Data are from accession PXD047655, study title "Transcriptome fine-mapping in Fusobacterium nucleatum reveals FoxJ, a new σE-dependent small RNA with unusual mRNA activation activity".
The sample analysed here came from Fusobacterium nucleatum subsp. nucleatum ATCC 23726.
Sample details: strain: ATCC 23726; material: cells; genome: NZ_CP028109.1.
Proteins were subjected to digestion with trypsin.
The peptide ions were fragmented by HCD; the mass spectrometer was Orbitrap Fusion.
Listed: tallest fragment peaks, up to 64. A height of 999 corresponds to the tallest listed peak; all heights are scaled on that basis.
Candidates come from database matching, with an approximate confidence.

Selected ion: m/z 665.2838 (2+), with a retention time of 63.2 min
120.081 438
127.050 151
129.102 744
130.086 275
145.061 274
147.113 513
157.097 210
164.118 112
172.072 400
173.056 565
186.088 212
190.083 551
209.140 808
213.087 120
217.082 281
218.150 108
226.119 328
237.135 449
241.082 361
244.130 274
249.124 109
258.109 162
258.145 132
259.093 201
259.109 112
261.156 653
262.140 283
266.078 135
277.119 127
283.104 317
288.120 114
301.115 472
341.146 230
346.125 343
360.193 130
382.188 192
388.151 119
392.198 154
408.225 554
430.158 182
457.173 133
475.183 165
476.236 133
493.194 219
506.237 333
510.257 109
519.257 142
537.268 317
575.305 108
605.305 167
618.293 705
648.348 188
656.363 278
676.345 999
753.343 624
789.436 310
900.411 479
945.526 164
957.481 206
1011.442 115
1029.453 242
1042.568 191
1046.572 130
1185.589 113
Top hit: DGQEFSEEFNK
Match probability: 99%
Modifications: none; Elemental formula: C57H80N14O23; Cleavages seen: 8 of 10; From protein: Pyridine nucleotide-disulfide oxidoreductase (HMPREF0397_1349, D5RDR4); Taxon: Fusobacterium nucleatum; Neutral mass: 1328.553 Da; Residues whose order the peaks leave open: D1-G2, S6-E7
Peaks accounted for: 147.113 = y1; 261.156 = y2; 408.225 = y3; 537.268 = y4; 753.343 = y6; 900.411 = y7; 1029.453 = y8; 173.056 = b2; 301.115 = b3; 430.158 = b4; 129.102 = y1-18; 130.086 = y1-17; 244.130 = y2-17; 519.257 = y4-18; 1011.442 = y8-18; 283.104 = b3-18; 145.061 = a2; 346.125 = int. SEE; 493.194 = int. EFSE; 120.081 = Imm-F